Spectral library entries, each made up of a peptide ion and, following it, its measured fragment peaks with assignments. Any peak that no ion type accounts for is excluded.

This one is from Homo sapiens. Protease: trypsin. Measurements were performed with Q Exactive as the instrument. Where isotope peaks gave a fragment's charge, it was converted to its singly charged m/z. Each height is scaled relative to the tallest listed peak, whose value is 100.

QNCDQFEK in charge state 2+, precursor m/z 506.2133
147.112 64 y1
225.098 20 b2-H2O
226.082 80 b2-NH3
243.109 12 b2
258.145 87 y2-H2O
276.155 32 y2
329.092 15 b3-NH3
347.102 24 internal CDQ
423.223 55 y3
443.135 31 b4-H2O
444.114 23 b4-NH3
461.145 19 b4
534.255 100 y4-NH3
551.285 29 y4
571.199 52 b5-H2O
666.309 20 y5
769.316 99 y6
Confidence: 99%

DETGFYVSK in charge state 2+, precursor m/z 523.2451
147.112 6 y1
159.076 4 internal TG
217.082 86 a2
234.144 37 y2
245.076 39 b2
306.146 20 internal TGF
333.212 20 y3
368.161 9 internal GFY
496.278 37 y4
643.346 9 y5
700.361 56 y6
801.411 100 y7
Confidence: 99%

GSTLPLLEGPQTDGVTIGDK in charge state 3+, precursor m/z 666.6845
147.112 9 y1
173.128 17 internal VT-CO
183.149 41 internal LP-CO
201.123 22 internal VT
211.143 59 internal LP
226.119 16 internal PQ
228.097 100 b3-H2O
246.108 25 b3
258.145 9 y5-H2O 2+
283.138 10 internal GPQ
319.160 44 y3
324.228 25 internal LPL
341.180 26 b4-H2O
432.245 23 y4
453.271 21 internal PLLE
533.290 51 y5
565.785 26 y11 2+
585.291 8 y12-H2O 2+
594.303 9 y12 2+
689.379 41 y7
804.407 50 y8
811.917 16 y16-NH3 2+
905.453 83 y9
1016.489 8 y10-NH3
1033.507 9 y10
1113.533 12 y11-NH3
1130.563 28 y11
1169.575 8 y12-H2O
1187.575 37 y12
1316.641 15 y13
1639.851 70 y16
Confidence: 99%